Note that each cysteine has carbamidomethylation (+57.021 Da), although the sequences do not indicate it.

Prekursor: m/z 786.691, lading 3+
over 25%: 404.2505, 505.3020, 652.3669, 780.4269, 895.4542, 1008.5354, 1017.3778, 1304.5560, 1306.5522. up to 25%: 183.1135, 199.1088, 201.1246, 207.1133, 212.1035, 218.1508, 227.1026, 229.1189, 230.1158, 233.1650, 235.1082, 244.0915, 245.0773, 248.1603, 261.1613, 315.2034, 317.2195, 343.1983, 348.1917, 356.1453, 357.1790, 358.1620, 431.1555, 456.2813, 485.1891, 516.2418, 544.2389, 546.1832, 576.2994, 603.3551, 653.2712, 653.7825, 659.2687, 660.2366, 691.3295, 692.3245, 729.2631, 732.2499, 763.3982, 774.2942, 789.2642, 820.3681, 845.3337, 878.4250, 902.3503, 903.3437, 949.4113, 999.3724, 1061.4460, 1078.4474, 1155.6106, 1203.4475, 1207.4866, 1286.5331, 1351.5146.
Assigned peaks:
218.1508: y2
317.2195: y3
404.2505: y4
505.3020: y5
652.3669: y6
780.4269: y7
895.4542: y8
1008.5354: y9
1155.6106: y10
229.1189: b2
358.1620: b3
544.2389: b4
659.2687: b5
774.2942: b6
845.3337: b7
902.3503: b8
1017.3778: b9
1203.4475: b10
763.3982: y7-NH3
878.4250: y8-NH3
999.3724: b9-H2O
201.1246: a2
233.1650: internal FL-CO
244.0915: internal DQ
245.0773: internal DE
261.1613: internal FL
357.1790: internal LDQ
431.1555: internal DEW
546.1832: internal DEWD
Matches:
  IDEWDDAGDWFLDQFTSVAK | 99%
Explained intensity: 62%
Backbone bonds with an ion: 17 of 19
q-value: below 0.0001
Protein match: Extracellular mutant protein 11 C-terminal domain-containing protein (SMACR_09271, A0A8S8ZDJ9)
Protein positions: 679-698
Observed mass: 2357.051 Da
Probable co-eluting peptide: ASAILFAMEGADSLIAYLPEEEEDAQETK [z=4] - b3 230.1158, y2 248.1603, b4 343.1983, b5 456.2813, y5 576.2994, b6 603.3551, y6 691.3295, y7 820.3681, y8 949.4113, y11 1304.5560

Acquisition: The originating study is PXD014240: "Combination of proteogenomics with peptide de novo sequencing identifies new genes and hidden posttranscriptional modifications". The sample was sourced from Sordaria macrospora. Experimental condition: strain: R19027 (wild type); genotype: wild type; genome: PRJNA391581; material: mycelium; time: 7 days; medium: BMM liquid medium; method: trypsin digestion, pH 8. Proteolytic enzyme: trypsin.